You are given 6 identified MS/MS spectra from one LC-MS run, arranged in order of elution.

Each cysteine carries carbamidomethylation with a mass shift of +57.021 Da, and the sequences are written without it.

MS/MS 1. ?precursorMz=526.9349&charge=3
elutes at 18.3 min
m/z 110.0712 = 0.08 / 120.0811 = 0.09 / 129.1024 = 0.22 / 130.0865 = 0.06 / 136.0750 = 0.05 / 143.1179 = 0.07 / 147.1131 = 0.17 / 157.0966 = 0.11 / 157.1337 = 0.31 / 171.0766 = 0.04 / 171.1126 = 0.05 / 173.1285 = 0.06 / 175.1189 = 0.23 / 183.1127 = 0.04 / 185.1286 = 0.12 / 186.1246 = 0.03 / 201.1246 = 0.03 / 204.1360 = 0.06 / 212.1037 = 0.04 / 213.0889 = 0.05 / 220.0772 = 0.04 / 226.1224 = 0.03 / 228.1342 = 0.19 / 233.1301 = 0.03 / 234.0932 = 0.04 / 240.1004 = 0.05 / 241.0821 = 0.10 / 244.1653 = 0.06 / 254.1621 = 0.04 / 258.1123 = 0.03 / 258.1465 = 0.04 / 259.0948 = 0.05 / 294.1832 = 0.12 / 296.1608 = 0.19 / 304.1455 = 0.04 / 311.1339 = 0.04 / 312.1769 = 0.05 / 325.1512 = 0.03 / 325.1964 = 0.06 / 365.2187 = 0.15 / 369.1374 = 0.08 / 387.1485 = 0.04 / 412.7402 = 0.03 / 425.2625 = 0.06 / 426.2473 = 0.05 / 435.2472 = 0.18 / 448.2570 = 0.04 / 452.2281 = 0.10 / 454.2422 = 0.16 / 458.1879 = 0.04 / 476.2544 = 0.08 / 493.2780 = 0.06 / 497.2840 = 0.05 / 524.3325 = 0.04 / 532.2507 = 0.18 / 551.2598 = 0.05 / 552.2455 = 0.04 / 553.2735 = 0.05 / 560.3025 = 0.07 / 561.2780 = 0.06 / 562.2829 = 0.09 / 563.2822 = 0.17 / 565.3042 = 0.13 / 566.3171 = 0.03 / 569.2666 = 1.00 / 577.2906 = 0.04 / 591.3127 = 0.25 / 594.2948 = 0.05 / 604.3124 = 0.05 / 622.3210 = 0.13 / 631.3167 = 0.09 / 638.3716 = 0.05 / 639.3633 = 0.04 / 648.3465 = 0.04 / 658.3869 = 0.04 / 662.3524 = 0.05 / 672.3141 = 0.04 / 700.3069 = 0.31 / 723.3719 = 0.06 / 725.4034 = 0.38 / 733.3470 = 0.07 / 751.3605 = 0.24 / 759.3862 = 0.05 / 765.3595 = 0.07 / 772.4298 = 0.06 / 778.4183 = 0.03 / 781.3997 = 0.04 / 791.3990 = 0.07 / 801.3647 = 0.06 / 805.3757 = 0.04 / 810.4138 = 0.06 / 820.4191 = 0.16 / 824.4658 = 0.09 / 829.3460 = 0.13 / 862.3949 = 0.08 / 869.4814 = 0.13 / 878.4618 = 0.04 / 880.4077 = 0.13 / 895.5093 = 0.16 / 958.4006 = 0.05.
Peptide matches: {"YRPDVQPYSTAGPK": 0.90}
Calculated monoisotopic mass: 1577.7838 Da; Source protein: Zona occludens protein 1 (TJP1, A0AAA9S4Y0)
Annotation: 147.1131 y1+; 244.1653 y2+; 560.3025 y6+; 723.3719 y7+; 820.4191 y8+; 532.2507 b4+; 631.3167 b5+; 759.3862 b6+; 129.1024 y1-H2O+; 130.0865 y1-NH3+; 228.1342 y5-H2O++; 258.1123 b4-NH3++; 136.0750 immonium Y

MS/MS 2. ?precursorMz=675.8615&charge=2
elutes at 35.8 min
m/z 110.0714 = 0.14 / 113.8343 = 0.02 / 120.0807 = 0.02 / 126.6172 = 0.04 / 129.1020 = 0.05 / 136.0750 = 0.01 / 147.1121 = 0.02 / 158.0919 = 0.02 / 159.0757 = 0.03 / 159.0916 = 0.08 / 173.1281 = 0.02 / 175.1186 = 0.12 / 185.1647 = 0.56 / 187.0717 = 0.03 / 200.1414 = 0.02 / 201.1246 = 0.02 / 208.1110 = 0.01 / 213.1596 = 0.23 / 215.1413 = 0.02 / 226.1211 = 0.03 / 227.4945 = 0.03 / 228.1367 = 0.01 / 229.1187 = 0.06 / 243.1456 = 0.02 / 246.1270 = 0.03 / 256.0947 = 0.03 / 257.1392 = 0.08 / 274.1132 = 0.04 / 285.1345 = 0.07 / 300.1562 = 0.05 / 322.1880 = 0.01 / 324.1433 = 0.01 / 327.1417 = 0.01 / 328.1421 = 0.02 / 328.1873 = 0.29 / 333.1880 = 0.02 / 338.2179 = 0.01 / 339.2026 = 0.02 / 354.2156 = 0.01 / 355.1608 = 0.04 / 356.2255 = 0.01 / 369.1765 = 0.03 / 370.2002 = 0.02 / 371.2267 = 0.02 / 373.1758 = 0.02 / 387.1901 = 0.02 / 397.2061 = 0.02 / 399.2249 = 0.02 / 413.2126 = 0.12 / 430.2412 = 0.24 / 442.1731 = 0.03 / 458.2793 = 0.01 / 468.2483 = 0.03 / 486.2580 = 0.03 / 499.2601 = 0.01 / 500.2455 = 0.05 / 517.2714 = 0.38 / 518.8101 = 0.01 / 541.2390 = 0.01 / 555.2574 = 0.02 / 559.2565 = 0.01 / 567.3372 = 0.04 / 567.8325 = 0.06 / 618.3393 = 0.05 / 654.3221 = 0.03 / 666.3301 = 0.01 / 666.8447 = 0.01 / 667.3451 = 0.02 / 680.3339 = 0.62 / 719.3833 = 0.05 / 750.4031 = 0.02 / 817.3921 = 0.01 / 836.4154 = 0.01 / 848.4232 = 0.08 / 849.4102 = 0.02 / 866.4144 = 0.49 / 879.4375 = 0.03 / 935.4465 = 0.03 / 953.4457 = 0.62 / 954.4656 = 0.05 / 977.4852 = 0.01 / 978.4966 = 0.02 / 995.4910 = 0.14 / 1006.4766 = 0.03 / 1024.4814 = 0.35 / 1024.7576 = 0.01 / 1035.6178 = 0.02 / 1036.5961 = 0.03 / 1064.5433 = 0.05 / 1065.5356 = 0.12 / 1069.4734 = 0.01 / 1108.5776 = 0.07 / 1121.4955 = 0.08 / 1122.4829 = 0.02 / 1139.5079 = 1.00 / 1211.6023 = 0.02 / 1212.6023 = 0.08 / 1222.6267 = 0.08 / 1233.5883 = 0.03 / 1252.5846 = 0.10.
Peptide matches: {"KNIFETPFQAR": 0.90}
Calculated monoisotopic mass: 1349.7092 Da; Source protein: Lactadherin (MFGE8, Q95114)
Annotation: 175.1186 y1+; 618.3393 y5+; 719.3833 y6+; 848.4232 y7+; 995.4910 y8+; 1108.5776 y9+; 1222.6267 y10+; 243.1456 b2+; 356.2255 b3+; 158.0919 y1-NH3+; 977.4852 y8-H2O+; 226.1211 b2-NH3+; 338.2179 b3-H2O+; 339.2026 b3-NH3+; 666.8447 prec-H2O++; 667.3451 prec-NH3++; 120.0807 immonium F
Looks chimeric with: VLDASWYSPGTR, charge 2, m/z 676.33; its peaks: 213.1596 b2+; 328.1873 b3+; 333.1880 y3+; 399.2249 b4+; 430.2412 y4+; 486.2580 b5+; 517.2714 y5+; 680.3339 y6+; 866.4144 y7+; 953.4457 y8+; 1024.4814 y9+; 1139.5079 y10+

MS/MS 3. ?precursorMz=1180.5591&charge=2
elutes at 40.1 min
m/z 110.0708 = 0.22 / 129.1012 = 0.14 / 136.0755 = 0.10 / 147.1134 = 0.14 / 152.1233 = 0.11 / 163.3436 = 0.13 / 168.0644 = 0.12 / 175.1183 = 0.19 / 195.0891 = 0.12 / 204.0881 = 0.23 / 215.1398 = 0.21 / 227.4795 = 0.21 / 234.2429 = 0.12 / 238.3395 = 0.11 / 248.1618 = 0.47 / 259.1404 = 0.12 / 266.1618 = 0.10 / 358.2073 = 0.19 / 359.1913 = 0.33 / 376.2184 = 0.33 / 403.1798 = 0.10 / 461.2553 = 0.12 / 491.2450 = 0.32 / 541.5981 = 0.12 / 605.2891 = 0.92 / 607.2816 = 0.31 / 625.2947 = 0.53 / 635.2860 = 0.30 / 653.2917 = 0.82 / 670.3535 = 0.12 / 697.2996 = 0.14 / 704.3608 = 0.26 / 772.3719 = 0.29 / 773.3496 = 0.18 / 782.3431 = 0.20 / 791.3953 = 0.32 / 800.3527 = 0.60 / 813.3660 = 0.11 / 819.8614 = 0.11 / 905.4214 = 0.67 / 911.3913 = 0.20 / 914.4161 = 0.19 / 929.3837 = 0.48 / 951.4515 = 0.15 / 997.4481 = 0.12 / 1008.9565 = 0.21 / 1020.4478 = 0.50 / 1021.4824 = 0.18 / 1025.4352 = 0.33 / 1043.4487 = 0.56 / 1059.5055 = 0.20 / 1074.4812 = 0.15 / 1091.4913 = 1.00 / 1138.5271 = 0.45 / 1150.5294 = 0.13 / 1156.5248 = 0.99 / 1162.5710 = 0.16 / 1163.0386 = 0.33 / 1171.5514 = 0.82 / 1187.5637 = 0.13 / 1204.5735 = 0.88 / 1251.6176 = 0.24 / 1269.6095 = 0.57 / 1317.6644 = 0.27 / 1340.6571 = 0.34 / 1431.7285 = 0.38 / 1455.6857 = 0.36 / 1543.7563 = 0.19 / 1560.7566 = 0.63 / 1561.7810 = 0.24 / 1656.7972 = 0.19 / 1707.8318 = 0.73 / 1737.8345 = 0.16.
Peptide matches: {"ELTDGHFENILADNSVNDQTK": 0.99}
Calculated monoisotopic mass: 2359.0928 Da; Source protein: Serpin B5 (SERPINB5, A0A3Q1NF64)
Annotation: 147.1134 y1+; 248.1618 y2+; 376.2184 y3+; 491.2450 y4+; 605.2891 y5+; 704.3608 y6+; 791.3953 y7+; 905.4214 y8+; 1020.4478 y9+; 1091.4913 y10+; 1204.5735 y11+; 1317.6644 y12+; 1431.7285 y13+; 1560.7566 y14+; 1707.8318 y15+; 951.4515 y17++; 1008.9565 y18++; 1059.5055 y19++; 653.2917 b6+; 800.3527 b7+; 929.3837 b8+; 1043.4487 b9+; 1156.5248 b10+; 1269.6095 b11+; 1340.6571 b12+; 1455.6857 b13+; 129.1012 y1-H2O+; 358.2073 y3-H2O+; 359.1913 y3-NH3+; 1074.4812 y10-NH3+; 1187.5637 y11-NH3+; 772.3719 y14-NH3++; 914.4161 y16-NH3++; 635.2860 b6-H2O+; 782.3431 b7-H2O+; 911.3913 b8-H2O+; 1025.4352 b9-H2O+; 1138.5271 b10-H2O+; 1251.6176 b11-H2O+; 819.8614 b15-H2O++; 1737.8345 b16-H2O+; 215.1398 a2+; 625.2947 a6+; 1171.5514 prec-H2O++; 195.0891 int GH; 110.0708 immonium H

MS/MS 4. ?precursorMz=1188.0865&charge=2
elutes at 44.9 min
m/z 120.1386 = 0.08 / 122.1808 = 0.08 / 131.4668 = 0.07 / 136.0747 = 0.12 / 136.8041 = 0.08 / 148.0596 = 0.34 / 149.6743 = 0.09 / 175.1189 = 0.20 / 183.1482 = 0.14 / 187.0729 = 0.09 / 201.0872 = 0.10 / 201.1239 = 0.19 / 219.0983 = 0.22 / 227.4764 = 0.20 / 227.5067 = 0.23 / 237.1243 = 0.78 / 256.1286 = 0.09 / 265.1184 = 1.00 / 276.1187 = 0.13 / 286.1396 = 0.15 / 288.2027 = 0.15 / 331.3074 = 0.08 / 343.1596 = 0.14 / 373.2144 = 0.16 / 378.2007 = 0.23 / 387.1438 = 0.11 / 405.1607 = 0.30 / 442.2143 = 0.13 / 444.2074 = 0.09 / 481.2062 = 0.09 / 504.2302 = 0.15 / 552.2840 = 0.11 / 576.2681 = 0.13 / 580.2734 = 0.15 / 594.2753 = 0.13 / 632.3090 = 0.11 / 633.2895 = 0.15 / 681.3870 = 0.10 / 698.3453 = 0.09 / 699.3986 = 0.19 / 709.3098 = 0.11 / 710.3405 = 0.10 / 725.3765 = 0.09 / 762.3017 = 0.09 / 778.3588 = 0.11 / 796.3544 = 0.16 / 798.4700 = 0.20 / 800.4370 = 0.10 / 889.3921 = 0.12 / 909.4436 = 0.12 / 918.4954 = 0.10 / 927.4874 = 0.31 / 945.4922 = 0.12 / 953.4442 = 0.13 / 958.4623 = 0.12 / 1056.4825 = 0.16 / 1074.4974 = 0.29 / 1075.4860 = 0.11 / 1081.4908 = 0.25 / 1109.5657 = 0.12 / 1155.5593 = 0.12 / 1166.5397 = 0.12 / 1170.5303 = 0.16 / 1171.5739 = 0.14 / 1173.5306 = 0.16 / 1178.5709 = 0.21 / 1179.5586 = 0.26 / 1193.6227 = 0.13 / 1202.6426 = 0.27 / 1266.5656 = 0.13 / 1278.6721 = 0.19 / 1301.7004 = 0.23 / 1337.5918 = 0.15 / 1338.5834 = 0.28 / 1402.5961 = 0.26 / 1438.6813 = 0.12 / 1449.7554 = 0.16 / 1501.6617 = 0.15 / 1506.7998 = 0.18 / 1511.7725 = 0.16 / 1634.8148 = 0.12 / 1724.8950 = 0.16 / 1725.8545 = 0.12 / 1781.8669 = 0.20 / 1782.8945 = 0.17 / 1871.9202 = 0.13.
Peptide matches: {"TYLSEGPYYVKPISTTAVEGAE": 0.99}
Calculated monoisotopic mass: 2374.1580 Da; Source protein: 26S proteasome non-ATPase regulatory subunit 5 (PSMD5, Q0P5A6)
Annotation: 148.0596 y1+; 219.0983 y2+; 276.1187 y3+; 405.1607 y4+; 504.2302 y5+; 1202.6426 y12+; 1301.7004 y13+; 1724.8950 y16+; 1781.8669 y17+; 265.1184 b2+; 378.2007 b3+; 594.2753 b5+; 1074.4974 b9+; 1173.5306 b10+; 1511.7725 b13+; 1871.9202 b17+; 201.0872 y2-H2O+; 387.1438 y4-H2O+; 576.2681 b5-H2O+; 633.2895 b6-H2O+; 1056.4825 b9-H2O+; 1782.8945 b16-H2O+; 927.4874 b17-H2O++; 237.1243 a2+; 1179.5586 prec-NH3++; 187.0729 int EG; 201.1239 int LS; 286.1396 int VEG; 481.2062 int GPYY; 136.0747 immonium Y

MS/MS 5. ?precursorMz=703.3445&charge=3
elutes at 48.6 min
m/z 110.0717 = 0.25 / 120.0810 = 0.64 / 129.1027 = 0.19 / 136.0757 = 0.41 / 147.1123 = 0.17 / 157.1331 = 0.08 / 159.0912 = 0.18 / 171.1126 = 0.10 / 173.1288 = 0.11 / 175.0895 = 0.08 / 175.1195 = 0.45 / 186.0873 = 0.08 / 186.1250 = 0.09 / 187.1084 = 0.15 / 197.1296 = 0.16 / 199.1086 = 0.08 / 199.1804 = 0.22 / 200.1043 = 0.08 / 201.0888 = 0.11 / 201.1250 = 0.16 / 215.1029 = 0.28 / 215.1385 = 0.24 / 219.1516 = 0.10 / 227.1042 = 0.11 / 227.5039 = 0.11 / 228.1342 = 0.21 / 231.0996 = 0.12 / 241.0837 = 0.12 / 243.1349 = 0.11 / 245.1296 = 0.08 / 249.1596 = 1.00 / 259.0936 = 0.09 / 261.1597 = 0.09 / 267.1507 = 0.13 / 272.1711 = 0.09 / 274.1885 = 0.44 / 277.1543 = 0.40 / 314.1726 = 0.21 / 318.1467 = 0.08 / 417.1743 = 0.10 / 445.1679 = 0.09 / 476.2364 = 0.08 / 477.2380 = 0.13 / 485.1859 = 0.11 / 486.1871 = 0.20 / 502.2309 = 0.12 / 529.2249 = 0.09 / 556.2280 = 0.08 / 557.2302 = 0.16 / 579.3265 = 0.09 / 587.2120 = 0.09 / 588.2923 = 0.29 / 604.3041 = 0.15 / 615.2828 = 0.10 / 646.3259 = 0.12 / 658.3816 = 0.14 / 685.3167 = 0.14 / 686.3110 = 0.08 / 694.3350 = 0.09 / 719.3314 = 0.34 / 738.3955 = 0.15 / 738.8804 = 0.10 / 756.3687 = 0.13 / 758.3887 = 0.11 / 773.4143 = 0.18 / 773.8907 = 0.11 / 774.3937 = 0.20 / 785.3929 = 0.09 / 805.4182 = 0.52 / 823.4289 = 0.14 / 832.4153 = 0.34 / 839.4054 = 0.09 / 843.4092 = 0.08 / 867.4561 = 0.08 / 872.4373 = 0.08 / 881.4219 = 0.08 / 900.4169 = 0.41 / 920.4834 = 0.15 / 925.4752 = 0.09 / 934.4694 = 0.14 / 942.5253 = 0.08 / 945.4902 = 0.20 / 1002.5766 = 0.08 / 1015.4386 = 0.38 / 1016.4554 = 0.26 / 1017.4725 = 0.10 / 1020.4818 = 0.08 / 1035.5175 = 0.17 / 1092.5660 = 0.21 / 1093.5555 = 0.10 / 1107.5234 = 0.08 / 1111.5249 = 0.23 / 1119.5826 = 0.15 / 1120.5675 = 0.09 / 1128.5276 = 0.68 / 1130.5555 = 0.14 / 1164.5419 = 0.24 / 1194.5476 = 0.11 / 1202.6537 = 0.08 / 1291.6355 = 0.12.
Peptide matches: {"EEGFVAALGDGKEPEGIFSR": 0.90}
Calculated monoisotopic mass: 2107.0222 Da; Source protein: Large ribosomal subunit protein bL20m (MRPL20, Q2TBR2)
Annotation: 175.1195 y1+; 579.3265 y5+; 805.4182 y7+; 934.4694 y8+; 1119.5826 y10+; 1291.6355 y12+; 646.3259 y12++; 773.8907 y15++; 823.4289 y16++; 925.4752 y18++; 259.0936 b2+; 694.3350 y13-NH3++; 241.0837 b2-H2O+; 445.1679 b4-H2O+; 615.2828 b6-H2O+; 686.3110 b7-H2O+; 756.3687 b15-H2O++; 231.0996 a2+; 120.0810 immonium F; 774.3937 y15++ iso1

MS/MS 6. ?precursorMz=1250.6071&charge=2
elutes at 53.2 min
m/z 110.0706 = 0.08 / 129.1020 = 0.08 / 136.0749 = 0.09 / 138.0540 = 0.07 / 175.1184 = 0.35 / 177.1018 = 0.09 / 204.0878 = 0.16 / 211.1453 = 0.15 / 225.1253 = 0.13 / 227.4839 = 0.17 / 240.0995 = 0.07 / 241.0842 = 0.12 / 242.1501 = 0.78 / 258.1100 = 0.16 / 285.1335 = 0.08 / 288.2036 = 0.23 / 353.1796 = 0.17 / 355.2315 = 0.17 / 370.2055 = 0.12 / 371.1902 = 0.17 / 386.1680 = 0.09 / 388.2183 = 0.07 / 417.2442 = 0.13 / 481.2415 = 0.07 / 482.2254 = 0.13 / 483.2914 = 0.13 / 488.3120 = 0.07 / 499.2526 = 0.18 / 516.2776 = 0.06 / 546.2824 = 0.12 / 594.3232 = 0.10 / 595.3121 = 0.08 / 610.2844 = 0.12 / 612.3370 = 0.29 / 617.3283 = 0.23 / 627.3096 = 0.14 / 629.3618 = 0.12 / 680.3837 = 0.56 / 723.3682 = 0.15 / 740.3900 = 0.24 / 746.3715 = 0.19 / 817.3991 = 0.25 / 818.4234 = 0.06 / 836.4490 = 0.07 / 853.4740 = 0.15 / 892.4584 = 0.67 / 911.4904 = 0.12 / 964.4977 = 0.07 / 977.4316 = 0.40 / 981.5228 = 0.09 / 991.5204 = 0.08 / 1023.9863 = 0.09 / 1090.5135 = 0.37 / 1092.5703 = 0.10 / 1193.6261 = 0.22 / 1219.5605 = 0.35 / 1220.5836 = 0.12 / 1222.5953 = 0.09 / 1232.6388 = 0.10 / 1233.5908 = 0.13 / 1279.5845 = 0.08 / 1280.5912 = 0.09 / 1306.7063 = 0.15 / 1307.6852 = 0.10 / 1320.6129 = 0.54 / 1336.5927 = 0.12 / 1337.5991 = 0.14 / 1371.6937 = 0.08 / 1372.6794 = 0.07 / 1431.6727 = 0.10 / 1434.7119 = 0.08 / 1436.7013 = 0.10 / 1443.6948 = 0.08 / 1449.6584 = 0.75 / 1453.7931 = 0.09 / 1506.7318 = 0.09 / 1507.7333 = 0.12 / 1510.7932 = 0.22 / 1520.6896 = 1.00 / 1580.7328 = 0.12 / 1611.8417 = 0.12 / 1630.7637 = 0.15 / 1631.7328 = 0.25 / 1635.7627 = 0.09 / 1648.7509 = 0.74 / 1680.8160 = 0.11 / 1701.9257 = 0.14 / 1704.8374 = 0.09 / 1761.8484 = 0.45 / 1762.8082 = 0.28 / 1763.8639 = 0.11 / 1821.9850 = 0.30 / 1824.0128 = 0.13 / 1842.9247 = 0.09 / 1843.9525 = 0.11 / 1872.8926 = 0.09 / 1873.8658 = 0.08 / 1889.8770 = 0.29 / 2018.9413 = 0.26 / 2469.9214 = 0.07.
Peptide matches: {"GFEESEPLTGFLTTVPDGPTHLR": 0.90}
Calculated monoisotopic mass: 2499.2282 Da
Annotation: 175.1184 y1+; 288.2036 y2+; 680.3837 y6+; 892.4584 y8+; 991.5204 y9+; 1092.5703 y10+; 1193.6261 y11+; 1306.7063 y12+; 1453.7931 y13+; 1510.7932 y14+; 1611.8417 y15+; 1821.9850 y17+; 911.4904 y17++; 177.1018 a2+; 110.0706 immonium H

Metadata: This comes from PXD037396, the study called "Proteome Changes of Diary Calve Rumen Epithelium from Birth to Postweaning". Origin (species): Bos taurus. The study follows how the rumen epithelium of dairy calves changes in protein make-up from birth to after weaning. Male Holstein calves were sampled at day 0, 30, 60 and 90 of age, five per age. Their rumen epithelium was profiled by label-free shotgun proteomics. Digestion of the proteins employed trypsin. Instrument: Q Exactive HF; fragmentation: HCD.